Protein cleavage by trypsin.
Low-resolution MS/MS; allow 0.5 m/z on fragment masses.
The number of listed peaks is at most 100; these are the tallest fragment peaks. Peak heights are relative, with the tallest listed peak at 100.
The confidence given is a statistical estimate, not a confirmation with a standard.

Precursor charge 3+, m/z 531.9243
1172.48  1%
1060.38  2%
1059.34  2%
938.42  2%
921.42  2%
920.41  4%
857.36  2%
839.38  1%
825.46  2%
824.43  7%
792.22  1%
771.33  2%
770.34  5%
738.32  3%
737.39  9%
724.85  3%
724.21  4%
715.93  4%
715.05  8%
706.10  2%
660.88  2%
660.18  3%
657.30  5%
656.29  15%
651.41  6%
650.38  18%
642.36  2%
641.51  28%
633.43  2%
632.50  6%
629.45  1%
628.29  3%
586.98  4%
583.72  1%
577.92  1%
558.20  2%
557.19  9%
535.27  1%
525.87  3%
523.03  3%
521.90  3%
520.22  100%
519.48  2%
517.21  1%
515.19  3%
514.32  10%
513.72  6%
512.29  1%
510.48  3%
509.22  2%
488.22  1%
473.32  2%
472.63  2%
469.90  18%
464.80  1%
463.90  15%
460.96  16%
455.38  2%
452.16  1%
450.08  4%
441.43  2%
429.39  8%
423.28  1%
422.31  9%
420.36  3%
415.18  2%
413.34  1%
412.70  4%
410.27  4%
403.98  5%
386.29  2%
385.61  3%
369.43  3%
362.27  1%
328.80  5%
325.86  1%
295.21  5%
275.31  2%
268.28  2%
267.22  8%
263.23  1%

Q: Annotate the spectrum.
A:
  641.51 y11-H2O++
  650.38 y5+
  469.90 y8++
  460.96 y8-H2O++
  656.29 b5+
  463.90 b8-H2O++
  737.39 y6+
  422.31 y3+
  557.19 b4+
  267.22 a2+
  429.39 b7++
  824.43 y7+
  657.30 b5+ iso1
  770.34 b6+
  295.21 b2+
  920.41 y8-H2O+
  412.70 y7++
  410.27 b3+
  369.43 y6++
  738.32 y6+ iso1
  628.29 a5+
  519.48 y9++
  771.33 b6+ iso1
  825.46 y7+ iso1
  558.20 b4+ iso1
  423.28 y3+ iso1

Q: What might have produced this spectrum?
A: FFDFVNSSDLFQK [firm]

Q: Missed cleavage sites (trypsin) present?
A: Zero.

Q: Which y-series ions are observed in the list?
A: y3, y5, y6, y7, y8 and y9.

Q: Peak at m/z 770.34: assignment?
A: m/z 770.34 is due to b6+, that is, the first 6 residues (FFDFVN), charge 1+.